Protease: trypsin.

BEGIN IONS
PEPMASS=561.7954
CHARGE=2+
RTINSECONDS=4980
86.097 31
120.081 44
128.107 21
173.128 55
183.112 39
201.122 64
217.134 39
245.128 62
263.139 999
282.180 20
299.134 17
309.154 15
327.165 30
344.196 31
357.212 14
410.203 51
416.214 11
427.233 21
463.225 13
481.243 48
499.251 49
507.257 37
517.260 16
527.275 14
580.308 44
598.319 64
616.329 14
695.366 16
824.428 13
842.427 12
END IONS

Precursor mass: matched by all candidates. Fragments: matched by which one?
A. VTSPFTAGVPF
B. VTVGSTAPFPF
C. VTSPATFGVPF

(B)

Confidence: 99%
Peak labels: 120.081 = Imm-F, 173.128 = a2+, 183.112 = b2-H2O+, 201.122 = b2+, 245.128 = y2-H2O+, 263.139 = y2+, 282.180 = b3-H2O+, 357.212 = b4+, 410.203 = y3+, 507.257 = y4+, 527.275 = b6-H2O+, 598.319 = b7-H2O+, 616.329 = b7+, 695.366 = b8-H2O+, 842.427 = b9-H2O+